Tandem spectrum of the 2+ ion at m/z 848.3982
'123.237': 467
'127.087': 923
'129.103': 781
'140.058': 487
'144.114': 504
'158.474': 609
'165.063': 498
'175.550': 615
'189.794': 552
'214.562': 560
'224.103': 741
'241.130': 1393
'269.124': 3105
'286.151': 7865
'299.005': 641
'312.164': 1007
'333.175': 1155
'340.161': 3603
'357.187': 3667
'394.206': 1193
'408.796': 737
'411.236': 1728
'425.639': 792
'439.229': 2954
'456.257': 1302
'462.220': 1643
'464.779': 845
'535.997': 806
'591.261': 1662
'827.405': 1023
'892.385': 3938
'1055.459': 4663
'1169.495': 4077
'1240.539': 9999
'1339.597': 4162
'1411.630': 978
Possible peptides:
#1 [+43.0058]-GGKAVANYDSVEEGEK - 98%
Modifications: carbamylation on the N-terminus | Chemical formula: C70H110N20O29 | Monoisotopic mass: 1694.7748 Da | Intensity explained: 76% | From protein: Peroxisomal multifunctional enzyme type 2 (HSD17B4, P51659) | Order not shown by the fragments: G1-K3, D9-V11, G14-K16
Fragment ions: y3 333.175 | y4 462.220 | y5 591.261 | y8 892.385 | y9 1055.459 | y10 1169.495 | y11 1240.539 | y12 1339.597 | b3 286.151 | b4 357.187 | b5 456.257 | y1-H2O 129.103 | b3-NH3 269.124 | b4-NH3 340.161 | b5-NH3 439.229

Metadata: The sample under study is from Homo sapiens. Sample details: strain: LoVo. The protein sample was treated with trypsin for digestion. Fragmentation technique: HCD.